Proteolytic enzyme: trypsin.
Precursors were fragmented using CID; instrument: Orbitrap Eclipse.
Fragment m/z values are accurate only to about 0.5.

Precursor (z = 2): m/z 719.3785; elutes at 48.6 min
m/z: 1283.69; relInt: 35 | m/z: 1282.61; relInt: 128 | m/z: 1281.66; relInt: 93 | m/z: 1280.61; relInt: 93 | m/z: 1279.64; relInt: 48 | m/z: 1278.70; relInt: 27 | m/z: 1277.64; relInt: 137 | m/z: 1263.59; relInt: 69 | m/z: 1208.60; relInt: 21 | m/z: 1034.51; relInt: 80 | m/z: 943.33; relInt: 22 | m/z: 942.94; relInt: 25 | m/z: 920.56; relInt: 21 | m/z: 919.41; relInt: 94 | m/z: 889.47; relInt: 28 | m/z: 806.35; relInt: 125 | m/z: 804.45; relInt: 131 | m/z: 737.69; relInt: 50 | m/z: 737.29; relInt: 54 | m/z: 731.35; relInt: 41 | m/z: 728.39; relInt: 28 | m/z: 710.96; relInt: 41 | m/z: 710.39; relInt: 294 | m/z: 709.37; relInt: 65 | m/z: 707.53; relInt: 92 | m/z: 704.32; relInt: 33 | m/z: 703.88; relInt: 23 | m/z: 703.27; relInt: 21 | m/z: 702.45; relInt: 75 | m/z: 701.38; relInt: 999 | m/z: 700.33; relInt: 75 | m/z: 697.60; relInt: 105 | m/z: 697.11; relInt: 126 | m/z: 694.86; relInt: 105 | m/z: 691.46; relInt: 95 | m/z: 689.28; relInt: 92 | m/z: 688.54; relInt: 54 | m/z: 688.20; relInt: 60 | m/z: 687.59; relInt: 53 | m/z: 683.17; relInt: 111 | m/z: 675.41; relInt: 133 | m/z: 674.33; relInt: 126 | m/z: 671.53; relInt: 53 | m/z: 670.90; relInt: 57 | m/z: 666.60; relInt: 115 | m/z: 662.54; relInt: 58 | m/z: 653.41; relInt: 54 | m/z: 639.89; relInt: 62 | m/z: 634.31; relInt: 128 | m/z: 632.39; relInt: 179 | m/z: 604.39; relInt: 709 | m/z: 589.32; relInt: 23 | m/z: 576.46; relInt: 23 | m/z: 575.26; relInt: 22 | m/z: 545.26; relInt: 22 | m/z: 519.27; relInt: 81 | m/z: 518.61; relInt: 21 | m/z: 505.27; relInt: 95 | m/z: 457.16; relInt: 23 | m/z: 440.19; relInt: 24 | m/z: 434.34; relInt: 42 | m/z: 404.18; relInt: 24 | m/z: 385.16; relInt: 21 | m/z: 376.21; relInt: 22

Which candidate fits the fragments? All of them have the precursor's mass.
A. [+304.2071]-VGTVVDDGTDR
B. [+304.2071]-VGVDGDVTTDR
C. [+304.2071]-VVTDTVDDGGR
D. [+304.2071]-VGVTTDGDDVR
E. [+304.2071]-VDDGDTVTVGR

[+304.2071]-VDDGDTVTVGR, option E. The b and y ion matches total 3 for A, 5 for B, 6 for C, 4 for D and 10 for E.

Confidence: 99%
Interpreted peaks: 710.39 = parent-H2O 2+, 632.39 = y6, 804.45 = y8, 634.31 = b3, 674.33 = b4-NH3, 806.35 = b5, 691.46 = b4, 919.41 = y9, 519.27 = b2, 1034.51 = y10, 1263.59 = b10, 889.47 = b6-H2O, 376.21 = a1, 920.56 = y9 M+1